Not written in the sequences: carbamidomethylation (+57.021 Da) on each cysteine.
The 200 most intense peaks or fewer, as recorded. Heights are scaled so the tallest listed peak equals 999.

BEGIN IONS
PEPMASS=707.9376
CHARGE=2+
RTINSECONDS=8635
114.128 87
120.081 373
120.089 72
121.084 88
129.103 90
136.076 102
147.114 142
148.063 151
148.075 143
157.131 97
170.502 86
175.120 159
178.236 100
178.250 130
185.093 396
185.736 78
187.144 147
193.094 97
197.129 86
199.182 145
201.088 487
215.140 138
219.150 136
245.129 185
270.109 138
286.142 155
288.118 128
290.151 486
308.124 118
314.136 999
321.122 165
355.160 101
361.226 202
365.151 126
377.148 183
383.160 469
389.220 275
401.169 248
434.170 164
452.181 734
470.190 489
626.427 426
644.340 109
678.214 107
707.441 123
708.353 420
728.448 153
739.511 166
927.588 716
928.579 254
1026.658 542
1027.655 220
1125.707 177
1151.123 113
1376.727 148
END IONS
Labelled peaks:
y1	147.114
y6	626.427
y7	739.511
y9	927.588
y10	1026.658
b3	290.151
b4	389.220
y1-H2O	129.103
a4	361.226
F immonium	120.081
F immonium iso1	121.084
y10 iso1	1027.655
Match: AAFVVSTLPIGVLK
Reliability: very likely
Alternative assignments: none
PTMs: none
Chemical formula: C68H115N15O17
Theoretical neutral mass: 1413.8595 Da
Share of listed intensity explained: 30%
Cleavages seen: 6 of 13
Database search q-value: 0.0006
Protein match: Lysine-specific histone demethylase 1 (spr-5, Q9XWP6)
Species: Caenorhabditis elegans
Order not shown by the fragments: A1-F3, S6-T7, P9-L13

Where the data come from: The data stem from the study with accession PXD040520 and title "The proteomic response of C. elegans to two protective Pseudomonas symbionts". The specimen is from Caenorhabditis elegans. About 1,500 worms per replicate were lysed with SDS/guanidinium buffer, sonicated with glass beads, reduced, alkylated and digested by SP3. Label-free DDA HCD nanoLC-MS/MS used a 2 h gradient on a 50 cm C18 column with an Orbitrap Fusion Lumos. Recorded for this sample: material: whole body; genotype: wild type; treatment: Pseudomonas lurida MYb11; time: 12 h post L4 (young adult); medium: peptone-free medium plates. The protease here was trypsin. Recorded with HCD fragmentation (instrument: Orbitrap Fusion Lumos).